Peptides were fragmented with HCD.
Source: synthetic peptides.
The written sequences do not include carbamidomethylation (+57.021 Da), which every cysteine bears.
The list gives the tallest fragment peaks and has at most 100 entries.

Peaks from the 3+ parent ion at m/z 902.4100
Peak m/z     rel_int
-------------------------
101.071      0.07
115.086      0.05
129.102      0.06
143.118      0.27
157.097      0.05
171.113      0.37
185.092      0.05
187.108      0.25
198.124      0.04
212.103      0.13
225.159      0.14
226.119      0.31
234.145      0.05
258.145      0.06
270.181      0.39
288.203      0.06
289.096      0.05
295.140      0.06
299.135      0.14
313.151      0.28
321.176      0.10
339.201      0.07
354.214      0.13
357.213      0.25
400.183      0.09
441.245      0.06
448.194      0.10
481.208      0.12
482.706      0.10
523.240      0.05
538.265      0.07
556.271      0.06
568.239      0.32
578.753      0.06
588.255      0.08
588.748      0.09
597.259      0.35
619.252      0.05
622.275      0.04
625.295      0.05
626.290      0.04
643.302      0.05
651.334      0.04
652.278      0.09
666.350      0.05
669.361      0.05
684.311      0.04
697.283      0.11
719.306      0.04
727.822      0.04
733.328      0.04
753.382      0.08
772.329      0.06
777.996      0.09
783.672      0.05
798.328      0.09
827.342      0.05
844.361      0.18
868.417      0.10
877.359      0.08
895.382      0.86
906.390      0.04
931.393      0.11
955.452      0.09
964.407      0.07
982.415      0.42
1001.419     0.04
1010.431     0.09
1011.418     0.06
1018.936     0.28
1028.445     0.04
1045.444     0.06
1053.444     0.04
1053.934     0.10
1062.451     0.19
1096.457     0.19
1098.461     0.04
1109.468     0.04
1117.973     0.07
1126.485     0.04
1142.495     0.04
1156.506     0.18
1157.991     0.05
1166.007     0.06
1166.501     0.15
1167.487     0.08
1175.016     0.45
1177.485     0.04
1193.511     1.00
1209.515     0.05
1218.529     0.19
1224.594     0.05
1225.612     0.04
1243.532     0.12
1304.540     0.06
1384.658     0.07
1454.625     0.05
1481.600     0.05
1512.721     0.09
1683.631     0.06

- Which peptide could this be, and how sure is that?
  GLVSPQSPQKSDCQPNSPTESCSSK [99%]

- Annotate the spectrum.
  101.07: imm. Q
129.10: y1-H2O
143.12: a2
157.10: SP-CO internal
171.11: b2
185.09: SP internal
187.11: VS internal
198.12: PQ-CO internal
212.10: PN internal
226.12: PQ internal
234.15: y2
270.18: b3
289.10: CQ internal
295.14: SPQ-H2O internal
299.14: PNS internal
313.15: SPQ internal
321.18: y3
339.20: b4-H2O
354.21: PQK internal
357.21: b4
400.18: SPQS internal
441.25: SPQK internal
448.19: y8^2+
481.21: y4
482.71: y9-H2O^2+
538.27: PQSPQ internal
556.27: PQKSD internal
568.24: y5
588.26: y11-H2O^2+
588.75: y11-NH3^2+
597.26: y11^2+
652.28: y12-H2O^2+
669.36: b7
684.31: b13-NH3^2+
697.28: y6
798.33: y7
895.38: y8
964.41: y9-H2O
982.42: y9
1010.43: y18-NH3^2+
1018.94: y18^2+
1053.44: y19-H2O^2+
1053.93: y19-NH3^2+
1062.45: y19^2+
1096.46: y10
1117.97: y20-NH3^2+
1126.49: y20^2+
1166.01: y21-H2O^2+
1166.50: y21-NH3^2+
1175.02: y21^2+
1193.51: y11
1209.52: y22-H2O^2+
1218.53: y22^2+
1304.54: y12-NH3
1384.66: b13
1481.60: y13
1512.72: b14

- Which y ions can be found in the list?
  y2, y3, y4, y5, y6, y7, y8, y9, y10, y11, y13, y18, y19, y20, y21 and y22.